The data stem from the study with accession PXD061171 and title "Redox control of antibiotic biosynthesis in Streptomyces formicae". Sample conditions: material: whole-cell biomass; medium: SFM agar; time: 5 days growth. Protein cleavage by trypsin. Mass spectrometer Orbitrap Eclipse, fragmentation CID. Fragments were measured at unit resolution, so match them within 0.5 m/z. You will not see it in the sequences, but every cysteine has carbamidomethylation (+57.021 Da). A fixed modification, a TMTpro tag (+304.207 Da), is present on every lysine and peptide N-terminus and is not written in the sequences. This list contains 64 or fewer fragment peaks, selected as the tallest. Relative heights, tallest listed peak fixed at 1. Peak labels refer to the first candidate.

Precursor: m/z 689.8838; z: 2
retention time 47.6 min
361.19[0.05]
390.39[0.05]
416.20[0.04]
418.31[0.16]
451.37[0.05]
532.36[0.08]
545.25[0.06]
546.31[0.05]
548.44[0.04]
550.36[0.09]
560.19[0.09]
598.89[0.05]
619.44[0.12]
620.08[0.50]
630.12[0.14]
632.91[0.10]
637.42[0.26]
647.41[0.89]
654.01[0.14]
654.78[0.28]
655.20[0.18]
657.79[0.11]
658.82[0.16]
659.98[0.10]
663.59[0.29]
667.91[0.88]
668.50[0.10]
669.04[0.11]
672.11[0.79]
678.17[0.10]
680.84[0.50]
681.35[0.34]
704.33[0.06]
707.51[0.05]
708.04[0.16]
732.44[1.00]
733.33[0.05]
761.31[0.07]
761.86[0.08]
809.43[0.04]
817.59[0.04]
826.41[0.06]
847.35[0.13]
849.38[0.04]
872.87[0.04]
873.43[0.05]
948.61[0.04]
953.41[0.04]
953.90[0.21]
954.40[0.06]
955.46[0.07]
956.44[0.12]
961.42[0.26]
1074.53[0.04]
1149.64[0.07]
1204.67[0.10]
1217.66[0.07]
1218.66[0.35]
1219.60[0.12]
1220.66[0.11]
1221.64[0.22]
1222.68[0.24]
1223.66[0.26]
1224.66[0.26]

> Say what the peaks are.
mz,ion
732.44,y8
847.35,y9 +D
961.42,y10 +N
418.31,b1 +L
532.36,b2 +N
647.41,b3 +D
849.38,b5 +TT
948.61,b6 +V
1204.67,b10
390.39,a1
619.44,a3
680.84,prec-18^2
733.33,y8 M+1

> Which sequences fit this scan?
LNDTTVGAGAR
Confidence: 0.99
Other contenders: none in contention

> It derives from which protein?
Bifunctional protein GlmU (glmU, A0A291Q9N7), residues 288 to 298.